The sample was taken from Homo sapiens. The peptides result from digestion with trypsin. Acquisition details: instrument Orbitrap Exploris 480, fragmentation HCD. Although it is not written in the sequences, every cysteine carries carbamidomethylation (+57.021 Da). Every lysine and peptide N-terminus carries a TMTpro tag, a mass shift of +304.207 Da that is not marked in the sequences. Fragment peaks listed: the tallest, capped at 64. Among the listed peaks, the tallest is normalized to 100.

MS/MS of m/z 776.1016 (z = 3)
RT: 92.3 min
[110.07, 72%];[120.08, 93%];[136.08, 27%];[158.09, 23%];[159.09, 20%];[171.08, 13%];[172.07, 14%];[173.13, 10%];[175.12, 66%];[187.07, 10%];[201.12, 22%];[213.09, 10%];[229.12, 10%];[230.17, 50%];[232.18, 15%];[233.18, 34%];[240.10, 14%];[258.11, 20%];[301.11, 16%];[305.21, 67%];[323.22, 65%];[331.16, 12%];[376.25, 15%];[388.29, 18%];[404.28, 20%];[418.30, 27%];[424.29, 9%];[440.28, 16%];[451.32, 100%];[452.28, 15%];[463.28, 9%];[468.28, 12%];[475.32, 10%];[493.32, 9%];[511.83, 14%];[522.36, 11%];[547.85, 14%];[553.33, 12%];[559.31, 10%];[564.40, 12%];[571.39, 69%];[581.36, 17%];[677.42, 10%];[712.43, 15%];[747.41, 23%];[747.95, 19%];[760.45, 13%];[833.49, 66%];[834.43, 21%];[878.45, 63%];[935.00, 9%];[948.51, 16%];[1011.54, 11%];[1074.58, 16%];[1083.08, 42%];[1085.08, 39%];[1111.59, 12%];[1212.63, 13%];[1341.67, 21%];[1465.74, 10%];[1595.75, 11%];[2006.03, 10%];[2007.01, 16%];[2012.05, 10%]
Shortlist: {"FTKETYDFDIAVLR": "99%"}
PTMs: only the fixed ones
Formula: C96[13C]14H170N20[15N]4O30
Calculated mass: 2325.2866 Da
Error: -1.5 ppm
Protein: Coagulation factor X (F10, P00742)
Taxon: Homo sapiens
Residues the ladder does not order: F8-D9, A11-L13
Fragment annotation: 120.08 imm F; 136.08 imm Y; 158.09 y1-NH3; 175.12 y1; 305.21 intact tag; 424.29 a1; 452.28 b1; 493.32 b3^2+; 553.33 b2; 571.39 y5; 747.41 b7^2+; 833.49 y7; 878.45 b9^2+; 935.00 b10^2+; 948.51 y8; 1011.54 b12-NH3^2+; 1111.59 y9; 1212.63 y10; 1341.67 y11